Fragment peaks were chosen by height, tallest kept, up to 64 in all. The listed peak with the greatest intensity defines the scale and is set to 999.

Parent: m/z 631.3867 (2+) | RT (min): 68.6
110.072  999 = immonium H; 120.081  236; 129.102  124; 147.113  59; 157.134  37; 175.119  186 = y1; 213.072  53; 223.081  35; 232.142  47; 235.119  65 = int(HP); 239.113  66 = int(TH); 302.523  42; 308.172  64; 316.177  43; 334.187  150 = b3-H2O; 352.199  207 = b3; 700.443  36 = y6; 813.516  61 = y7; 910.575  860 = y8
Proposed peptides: {"LTHPLELLGIR": "90%"}
Modifications: none
Elemental formula: C58H100N16O15
Calculated mass: 1260.7554 Da
Mass error: +2.7 ppm
Backbone bonds with an ion: 4 of 10
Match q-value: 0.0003
Neutral mass: 1260.759 Da
Order not fixed by the main ion series: L1-H3, E6-I10

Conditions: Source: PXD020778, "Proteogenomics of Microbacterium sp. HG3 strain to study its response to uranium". The sample comes from Microbacterium sp. Sample conditions: strain: HG3. Protease for the digest: trypsin. Instrument = Q Exactive HF.